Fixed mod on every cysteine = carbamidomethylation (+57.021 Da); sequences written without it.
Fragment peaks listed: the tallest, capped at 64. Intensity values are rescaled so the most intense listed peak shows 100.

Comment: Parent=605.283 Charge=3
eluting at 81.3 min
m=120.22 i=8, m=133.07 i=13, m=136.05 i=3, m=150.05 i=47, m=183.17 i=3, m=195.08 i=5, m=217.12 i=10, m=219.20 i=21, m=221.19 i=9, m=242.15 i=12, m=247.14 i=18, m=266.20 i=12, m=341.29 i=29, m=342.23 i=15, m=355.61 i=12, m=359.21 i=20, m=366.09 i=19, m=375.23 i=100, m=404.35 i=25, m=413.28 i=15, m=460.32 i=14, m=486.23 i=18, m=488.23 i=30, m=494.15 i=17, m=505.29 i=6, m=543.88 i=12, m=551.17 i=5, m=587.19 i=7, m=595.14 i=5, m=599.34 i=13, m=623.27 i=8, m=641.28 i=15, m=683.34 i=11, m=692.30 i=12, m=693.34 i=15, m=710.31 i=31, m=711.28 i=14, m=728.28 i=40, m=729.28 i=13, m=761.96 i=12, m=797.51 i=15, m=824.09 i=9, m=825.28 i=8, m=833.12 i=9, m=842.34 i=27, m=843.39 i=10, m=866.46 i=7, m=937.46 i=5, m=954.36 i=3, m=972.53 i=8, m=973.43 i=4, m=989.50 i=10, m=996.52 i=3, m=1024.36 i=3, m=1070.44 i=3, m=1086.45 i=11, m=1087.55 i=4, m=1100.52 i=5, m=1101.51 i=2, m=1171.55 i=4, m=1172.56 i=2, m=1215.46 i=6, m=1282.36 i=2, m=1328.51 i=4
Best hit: EVHQFSPFNEIHGAAM
P(correct): 0.95
Modifications: none | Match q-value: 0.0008 | Organism: Danio rerio | Precursor neutral mass: 1812.827 Da | Termini: one end was not made by the enzyme
Peak annotations:
mz,ion
150.05,y1
728.28,y7 or b6
710.31,b6-H2O or y7-H2O
842.34,y8
366.09,b3
486.23,y5
494.15,b4
797.51,b14^2
641.28,b5
413.28,b7^2 or y8-NH3^2
761.96,b13^2
543.88,y10^2 or b9^2
1086.45,y10 or b9
843.39,y8 M+1
989.50,y9
221.19,y2
833.12,b15^2
824.09,b15-H2O^2
972.53,b8
623.27,b5-H2O
587.19,y11^2
1215.46,b10
1328.51,b11
973.43,b8 M+1
954.36,b8-H2O

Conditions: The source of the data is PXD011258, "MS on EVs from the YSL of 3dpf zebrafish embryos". Species sampled: Danio rerio. Experimental condition: material: extracellular vesicles. Protease: trypsin. Instrument: LTQ Orbitrap, HCD. Fragment tolerance: 0.5 m/z.